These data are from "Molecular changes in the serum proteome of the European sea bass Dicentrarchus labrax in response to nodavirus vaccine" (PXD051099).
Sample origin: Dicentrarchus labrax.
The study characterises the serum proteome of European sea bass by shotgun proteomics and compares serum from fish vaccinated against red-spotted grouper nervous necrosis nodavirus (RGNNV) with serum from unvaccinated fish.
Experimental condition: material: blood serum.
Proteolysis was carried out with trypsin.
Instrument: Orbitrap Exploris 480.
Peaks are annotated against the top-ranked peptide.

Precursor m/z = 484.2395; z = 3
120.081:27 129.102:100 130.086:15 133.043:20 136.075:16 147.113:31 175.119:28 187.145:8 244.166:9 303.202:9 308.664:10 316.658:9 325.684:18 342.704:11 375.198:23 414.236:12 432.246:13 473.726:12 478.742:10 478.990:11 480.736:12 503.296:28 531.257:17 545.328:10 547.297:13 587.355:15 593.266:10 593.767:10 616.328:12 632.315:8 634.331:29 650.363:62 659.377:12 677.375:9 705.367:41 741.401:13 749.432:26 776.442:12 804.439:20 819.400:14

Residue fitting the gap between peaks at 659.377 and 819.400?
Difference 160.023, in line with cysteine (C) with carbamidomethylation (residue mass 160.031).

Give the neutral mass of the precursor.
The neutral mass is 1449.697 Da, from (m/z − 1.00728) × 3.

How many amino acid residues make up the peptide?
Residues: 13.

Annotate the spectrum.
y1-18 129.102
y1-17 130.086
immonium C(cam) 133.043
y1 147.113
y3 303.202
b6(2+) 316.658
b4 414.236
y4 432.246
y5 545.328
b6 632.315
y6 659.377
y7 819.400

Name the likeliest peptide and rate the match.
KVDAAM[Oxidation]C[Carbamidomethyl]NIEGVK, confident

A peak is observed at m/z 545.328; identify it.
Assignment for m/z 545.328: y5, i.e. the last 5 residues (IEGVK), charge 1+.